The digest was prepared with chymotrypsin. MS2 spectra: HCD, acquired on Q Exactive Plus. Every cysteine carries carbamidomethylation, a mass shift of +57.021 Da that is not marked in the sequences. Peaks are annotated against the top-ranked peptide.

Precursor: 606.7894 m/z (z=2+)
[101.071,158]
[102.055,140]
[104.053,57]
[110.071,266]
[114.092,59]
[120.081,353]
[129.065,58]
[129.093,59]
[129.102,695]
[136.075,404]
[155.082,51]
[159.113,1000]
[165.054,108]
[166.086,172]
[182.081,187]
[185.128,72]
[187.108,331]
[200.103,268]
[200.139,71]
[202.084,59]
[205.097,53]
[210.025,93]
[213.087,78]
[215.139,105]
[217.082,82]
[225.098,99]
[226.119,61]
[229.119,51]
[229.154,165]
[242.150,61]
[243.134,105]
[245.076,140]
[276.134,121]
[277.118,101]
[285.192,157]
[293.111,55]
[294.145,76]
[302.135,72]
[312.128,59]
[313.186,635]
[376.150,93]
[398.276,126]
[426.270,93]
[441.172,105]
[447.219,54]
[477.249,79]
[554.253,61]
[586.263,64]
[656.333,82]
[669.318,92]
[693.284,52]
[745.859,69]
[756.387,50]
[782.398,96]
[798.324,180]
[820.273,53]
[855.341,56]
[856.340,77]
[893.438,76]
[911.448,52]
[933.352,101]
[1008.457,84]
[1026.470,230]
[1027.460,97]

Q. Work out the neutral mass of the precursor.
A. That works out to 1211.564 Da: (m/z − 1.00728) × 2.

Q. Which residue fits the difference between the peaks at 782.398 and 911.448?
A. Peak-to-peak difference 129.050; matches glutamate (E), residue mass 129.043.

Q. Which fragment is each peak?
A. 102.055 Imm-E, 110.071 Imm-H, 114.092 y1-H2O, 159.113 a2, 187.108 b2, 229.154 y2, 302.135 b3, 312.128 int(SHS), 441.172 int(ESHS), 447.219 y8-H2O^2, 669.318 y6, 782.398 y7, 893.438 y8-H2O, 911.448 y8, 1008.457 y9-H2O, 1026.470 y9

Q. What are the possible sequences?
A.
1) SVDELESHSPL [0.99]

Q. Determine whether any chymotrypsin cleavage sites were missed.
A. 1, namely after L5.

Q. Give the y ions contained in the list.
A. y2, y6, y7, y8 and y9.